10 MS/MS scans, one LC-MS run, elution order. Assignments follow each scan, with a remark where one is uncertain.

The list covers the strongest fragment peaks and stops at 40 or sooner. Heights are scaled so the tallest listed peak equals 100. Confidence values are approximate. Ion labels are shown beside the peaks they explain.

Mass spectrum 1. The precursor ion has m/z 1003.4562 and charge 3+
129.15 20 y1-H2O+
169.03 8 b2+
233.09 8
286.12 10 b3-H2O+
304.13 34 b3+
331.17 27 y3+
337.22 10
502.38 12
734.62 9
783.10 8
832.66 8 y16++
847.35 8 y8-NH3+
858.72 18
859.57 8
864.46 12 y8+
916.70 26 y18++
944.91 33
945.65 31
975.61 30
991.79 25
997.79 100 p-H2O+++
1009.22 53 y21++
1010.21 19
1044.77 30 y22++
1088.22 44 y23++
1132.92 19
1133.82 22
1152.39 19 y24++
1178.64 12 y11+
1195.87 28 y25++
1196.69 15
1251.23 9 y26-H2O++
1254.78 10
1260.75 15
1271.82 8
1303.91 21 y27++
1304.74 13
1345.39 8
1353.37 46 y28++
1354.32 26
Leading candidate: APC[+31.9898]VSESQSAGAGPANAATQGKEGPYSEPSK
Probability correct: 40%

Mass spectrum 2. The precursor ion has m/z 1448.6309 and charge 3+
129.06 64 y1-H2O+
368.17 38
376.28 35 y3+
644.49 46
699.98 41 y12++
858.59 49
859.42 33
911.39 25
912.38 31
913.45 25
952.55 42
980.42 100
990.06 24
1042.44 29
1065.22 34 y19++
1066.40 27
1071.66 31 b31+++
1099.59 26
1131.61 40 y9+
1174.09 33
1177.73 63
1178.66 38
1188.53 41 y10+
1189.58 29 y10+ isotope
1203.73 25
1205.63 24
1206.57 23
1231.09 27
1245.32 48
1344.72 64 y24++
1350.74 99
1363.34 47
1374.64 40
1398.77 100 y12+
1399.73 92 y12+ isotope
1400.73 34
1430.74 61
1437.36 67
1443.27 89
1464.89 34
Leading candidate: QEKPVNGEDKGDSGVDTQNSEGNADEEDPLGPNCYYDKTK selected as M+1
Probability correct: 30%
Close rivals: QEKPVN[+0.9840]GEDKGDSGVDTQNSEGNADEEDPLGPNCYYDKTK 20%

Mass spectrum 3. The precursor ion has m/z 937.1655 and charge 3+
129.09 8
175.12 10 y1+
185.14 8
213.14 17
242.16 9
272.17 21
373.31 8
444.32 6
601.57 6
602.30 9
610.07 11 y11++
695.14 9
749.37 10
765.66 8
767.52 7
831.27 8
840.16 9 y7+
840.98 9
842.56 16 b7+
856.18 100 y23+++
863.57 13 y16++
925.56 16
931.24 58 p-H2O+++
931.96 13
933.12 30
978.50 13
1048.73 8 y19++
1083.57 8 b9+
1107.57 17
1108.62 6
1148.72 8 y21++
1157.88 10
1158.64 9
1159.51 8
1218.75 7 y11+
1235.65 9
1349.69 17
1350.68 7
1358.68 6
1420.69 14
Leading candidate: QDLRAEEQLPPLLSPPSPSTPHSRR selected as M+1
Probability correct: 90%
Theoretical neutral mass: 2807.4678 Da

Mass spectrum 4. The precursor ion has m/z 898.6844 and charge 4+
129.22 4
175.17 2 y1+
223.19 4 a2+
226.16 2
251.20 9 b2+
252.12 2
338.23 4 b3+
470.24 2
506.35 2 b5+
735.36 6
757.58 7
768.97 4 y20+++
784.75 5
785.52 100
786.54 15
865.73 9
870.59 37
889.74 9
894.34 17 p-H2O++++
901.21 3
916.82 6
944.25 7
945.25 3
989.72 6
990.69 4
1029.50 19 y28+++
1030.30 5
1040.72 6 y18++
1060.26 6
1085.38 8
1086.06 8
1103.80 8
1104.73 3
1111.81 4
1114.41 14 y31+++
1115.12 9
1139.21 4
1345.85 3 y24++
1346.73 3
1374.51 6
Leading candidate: HLSPAPQLGPSSDSHTSYYSESVVRESYIGSPR selected as M+1
Probability correct: 90%
Theoretical neutral mass: 3589.7074 Da

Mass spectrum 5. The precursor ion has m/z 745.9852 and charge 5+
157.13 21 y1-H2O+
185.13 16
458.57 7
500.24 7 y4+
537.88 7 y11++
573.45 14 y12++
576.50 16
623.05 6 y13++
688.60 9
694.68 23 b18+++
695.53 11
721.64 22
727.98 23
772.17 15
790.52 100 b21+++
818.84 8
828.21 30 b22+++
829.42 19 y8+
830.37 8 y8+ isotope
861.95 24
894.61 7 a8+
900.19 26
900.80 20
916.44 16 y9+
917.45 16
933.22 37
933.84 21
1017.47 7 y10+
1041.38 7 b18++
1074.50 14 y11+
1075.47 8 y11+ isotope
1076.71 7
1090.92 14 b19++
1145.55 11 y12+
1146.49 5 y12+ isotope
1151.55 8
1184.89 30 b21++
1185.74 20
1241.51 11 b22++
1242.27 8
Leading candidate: VRQEKPALEYQMRPLGPSVMGLVAGTSGGSQTSHR selected as M+1
Probability correct: 15%
Close rivals: VRQEKPALEYQ[+0.9840]MRPLGPSVMGLVAGTSGGSQTSHR 5%; VRQ[+0.9840]EKPALEYQMRPLGPSVMGLVAGTSGGSQTSHR 5%

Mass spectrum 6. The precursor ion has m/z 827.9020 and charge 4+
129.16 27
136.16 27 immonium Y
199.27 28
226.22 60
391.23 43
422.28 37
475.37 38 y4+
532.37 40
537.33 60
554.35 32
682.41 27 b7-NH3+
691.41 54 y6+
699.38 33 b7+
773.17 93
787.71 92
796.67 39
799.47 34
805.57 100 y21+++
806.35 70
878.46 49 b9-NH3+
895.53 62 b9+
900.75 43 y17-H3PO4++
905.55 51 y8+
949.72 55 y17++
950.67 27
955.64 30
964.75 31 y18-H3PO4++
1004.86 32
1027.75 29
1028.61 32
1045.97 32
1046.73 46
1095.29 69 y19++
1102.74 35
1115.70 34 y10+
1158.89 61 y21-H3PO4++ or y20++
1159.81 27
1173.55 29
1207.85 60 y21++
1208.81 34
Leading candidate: QTSNPNGPVPQYQTTTRVGS[+79.9663]PLTLTDAQTR
Probability correct: 70%
Close rivals: QTSNPNGPVPQYQTTT[+79.9663]RVGSPLTLTDAQTR 10%

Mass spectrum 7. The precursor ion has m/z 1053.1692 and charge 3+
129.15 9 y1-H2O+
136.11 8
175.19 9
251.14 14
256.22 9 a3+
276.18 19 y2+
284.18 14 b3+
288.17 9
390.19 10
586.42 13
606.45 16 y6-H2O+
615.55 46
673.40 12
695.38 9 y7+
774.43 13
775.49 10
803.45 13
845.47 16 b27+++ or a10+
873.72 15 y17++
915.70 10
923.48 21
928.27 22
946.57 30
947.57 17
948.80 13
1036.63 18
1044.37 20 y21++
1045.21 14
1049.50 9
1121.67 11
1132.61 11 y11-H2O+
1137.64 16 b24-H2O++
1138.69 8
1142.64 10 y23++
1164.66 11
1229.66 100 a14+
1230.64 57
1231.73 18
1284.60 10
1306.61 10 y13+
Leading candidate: GEPGDSGESGVPGMPGPRGEVGERGLAGHPGEK selected as M+1
Probability correct: 60%

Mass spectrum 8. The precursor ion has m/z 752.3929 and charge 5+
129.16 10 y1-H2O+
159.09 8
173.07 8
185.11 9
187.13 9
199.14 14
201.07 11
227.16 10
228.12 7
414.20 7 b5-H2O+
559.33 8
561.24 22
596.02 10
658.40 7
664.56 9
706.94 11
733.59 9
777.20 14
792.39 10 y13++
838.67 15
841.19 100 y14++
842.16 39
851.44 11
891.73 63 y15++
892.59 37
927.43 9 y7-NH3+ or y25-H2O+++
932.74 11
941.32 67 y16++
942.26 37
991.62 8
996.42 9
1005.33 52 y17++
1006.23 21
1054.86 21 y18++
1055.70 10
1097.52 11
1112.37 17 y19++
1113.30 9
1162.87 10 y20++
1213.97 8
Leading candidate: GSASESPSASVAEATTTDVQVTPTALLQLDREQIRK selected as M+1
Probability correct: 90%
Theoretical neutral mass: 3755.9177 Da | Protein's organism: Mus musculus

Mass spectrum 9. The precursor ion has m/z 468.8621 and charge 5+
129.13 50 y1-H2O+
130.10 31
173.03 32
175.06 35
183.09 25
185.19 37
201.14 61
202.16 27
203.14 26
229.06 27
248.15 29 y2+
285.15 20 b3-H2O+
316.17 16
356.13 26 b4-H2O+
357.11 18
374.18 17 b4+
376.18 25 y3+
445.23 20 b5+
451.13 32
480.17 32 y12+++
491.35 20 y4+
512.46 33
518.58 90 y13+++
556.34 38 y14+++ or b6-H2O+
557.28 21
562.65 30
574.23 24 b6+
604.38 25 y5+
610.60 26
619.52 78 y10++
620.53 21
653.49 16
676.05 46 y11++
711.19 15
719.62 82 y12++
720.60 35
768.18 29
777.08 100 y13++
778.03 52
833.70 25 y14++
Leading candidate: NSTAAEVIDSLINRLHLDKTK selected as M+2
Probability correct: 99%
Theoretical neutral mass: 2337.2652 Da | Protein's organism: Mus musculus

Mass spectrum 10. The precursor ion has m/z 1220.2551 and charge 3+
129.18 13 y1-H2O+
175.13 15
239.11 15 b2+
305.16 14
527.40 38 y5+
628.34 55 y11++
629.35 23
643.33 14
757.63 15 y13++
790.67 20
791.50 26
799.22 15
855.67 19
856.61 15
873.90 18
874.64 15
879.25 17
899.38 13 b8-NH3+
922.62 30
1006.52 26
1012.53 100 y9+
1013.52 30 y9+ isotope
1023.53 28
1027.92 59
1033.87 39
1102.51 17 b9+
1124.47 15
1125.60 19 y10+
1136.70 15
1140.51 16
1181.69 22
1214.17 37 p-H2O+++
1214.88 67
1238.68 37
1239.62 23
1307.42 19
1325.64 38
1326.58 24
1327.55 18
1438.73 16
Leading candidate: HTQESCETWGVN[+0.9840]GETGTLVDMKELGIWEPLAVK
Probability correct: 45%
Close rivals: HTQESCETWGVNGETGTLVDMKELGIWEPLAVK selected as M+1 25%

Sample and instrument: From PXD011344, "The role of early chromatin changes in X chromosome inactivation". The sample derives from Mus musculus. Recorded for this sample: strain: TX1072 female embryonic stem cell line or derived clone; material: embryonic stem cell nuclear extract; extract: anti-FLAG immunoprecipitation, on-bead digest. Digestion enzyme: trypsin. Data were collected with HCD fragmentation on Orbitrap Fusion. Fragment masses are of low resolution, good to about 0.5 m/z.